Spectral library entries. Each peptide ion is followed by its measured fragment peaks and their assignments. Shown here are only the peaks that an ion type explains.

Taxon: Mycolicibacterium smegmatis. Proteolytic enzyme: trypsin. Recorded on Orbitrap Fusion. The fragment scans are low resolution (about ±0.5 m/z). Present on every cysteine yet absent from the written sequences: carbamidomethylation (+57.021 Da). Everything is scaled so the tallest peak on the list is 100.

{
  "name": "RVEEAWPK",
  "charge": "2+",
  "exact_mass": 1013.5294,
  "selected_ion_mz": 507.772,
  "peaks": {"129.1": [32, "a1 or y1-H2O"], "147.1": [25, "y1"], "159.1": [45, "imm. W"], "226.1": [33, "y2-H2O"], "244.2": [100, "y2"], "385.3": [11, "b3"], "430.3": [5, "y3"], "514.2": [19, "b4"], "557.3": [12, "a5"], "568.3": [6, "b5-NH3"], "585.4": [64, "b5"], "586.4": [10, "b5+i"], "743.4": [80, "a6"], "771.3": [95, "b6"], "772.3": [26, "b6+i"]}
}
Confidence: 99%

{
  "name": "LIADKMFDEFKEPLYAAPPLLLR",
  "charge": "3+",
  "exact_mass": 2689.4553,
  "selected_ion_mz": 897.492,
  "peaks": {"136.0": [17, "imm. Y"], "175.2": [27, "y1"], "199.2": [63, "a2"], "227.1": [28, "b2"], "355.0": [29, "y6(2+)"], "401.3": [12, "y3"], "413.2": [10, "b4"], "523.3": [12, "b5-H2O"], "611.5": [16, "y5"], "708.5": [100, "y6"], "709.5": [47, "y6+i"], "717.5": [14, "y18(3+)"], "779.6": [40, "y7"], "780.6": [25, "y7+i"], "850.6": [55, "y8"], "851.6": [31, "y8+i"], "1013.7": [49, "y9"], "1014.6": [27, "y9+i"], "1126.7": [10, "y10"], "1210.7": [11, "b10"], "1223.8": [49, "y11"], "1224.7": [45, "y11+i"]}
}
Confidence: 99%

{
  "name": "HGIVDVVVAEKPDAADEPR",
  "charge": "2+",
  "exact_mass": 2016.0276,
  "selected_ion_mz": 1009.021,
  "peaks": {"175.2": [54, "y1"], "195.1": [50, "b2"], "255.1": [34, "y2-NH3"], "272.2": [100, "y2"], "290.2": [46, "b3-H2O"], "308.1": [69, "b3"], "401.2": [75, "y3"], "407.2": [62, "b4"], "522.4": [79, "b5"], "593.3": [39, "a6"], "621.4": [59, "b6"], "622.3": [29, "b6+i"], "640.3": [29, "y6-H2O"], "658.3": [56, "y6"], "870.3": [82, "y8"], "871.2": [27, "y8+i"], "890.5": [28, "b9"], "912.1": [23, "y17(2+)"], "998.5": [61, "y9"], "1000.2": [63, "p-H2O(2+)"], "1127.6": [39, "y10"], "1198.6": [65, "y11"], "1297.7": [56, "y12"]}
}
Confidence: 99%

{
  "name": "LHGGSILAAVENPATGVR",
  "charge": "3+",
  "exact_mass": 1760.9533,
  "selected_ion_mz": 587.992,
  "peaks": {"183.1": [49, "b4(2+)"], "251.2": [36, "b2"], "414.3": [27, "y4-H2O"], "503.3": [29, "y5"], "600.4": [100, "y6"], "678.3": [31, "b7"], "714.4": [39, "y7"], "716.6": [23, "b15(2+)"], "749.6": [66, "b8"], "820.6": [68, "b9"], "843.5": [53, "y8"]}
}
Confidence: 99%

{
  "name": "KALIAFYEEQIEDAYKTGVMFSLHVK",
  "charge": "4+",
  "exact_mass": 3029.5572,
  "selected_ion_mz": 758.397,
  "peaks": {"129.1": [71, "y1-H2O"], "136.1": [85, "imm. Y"], "292.3": [21, "y5(2+)"], "383.2": [26, "y3"], "398.3": [15, "a4"], "426.4": [30, "b4"], "496.3": [14, "y4"], "497.3": [40, "b5"], "583.4": [32, "y5"], "644.5": [54, "b6"], "645.4": [27, "b6+i"], "730.3": [40, "y6"], "731.5": [17, "y6+i"], "798.6": [35, "y14(2+)"], "807.5": [41, "b7"], "861.5": [29, "y7"], "863.0": [100, "y15(2+)"], "919.6": [29, "y16(2+) or b8-NH3"], "936.5": [32, "b8"], "983.9": [21, "y17(2+)"], "1017.6": [24, "y9"], "1048.2": [19, "y18(2+)"], "1065.6": [26, "b9"], "1112.9": [14, "y19(2+)"], "1118.7": [37, "y10"], "1119.6": [16, "y10+i"], "1193.6": [33, "b10"], "1246.6": [16, "y11"]}
}
Confidence: 99%

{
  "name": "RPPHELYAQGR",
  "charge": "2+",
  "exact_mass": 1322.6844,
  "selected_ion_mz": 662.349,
  "peaks": {"129.1": [8, "a1"], "136.1": [3, "imm. Y"], "157.2": [5, "y1-H2O"], "175.1": [8, "y1"], "215.1": [3, "y2-NH3"], "226.1": [3, "a2"], "254.1": [3, "b2"], "323.2": [3, "a3"], "351.2": [3, "b3"], "488.3": [4, "b4"], "584.1": [100, "y10(2+)"], "653.3": [89, "p-H2O(2+)"], "707.4": [4, "y6"], "893.5": [2, "b7"], "973.5": [2, "y8"], "1070.6": [3, "y9"], "1167.7": [6, "y10"], "1168.7": [3, "y10+i"]}
}
Confidence: 99%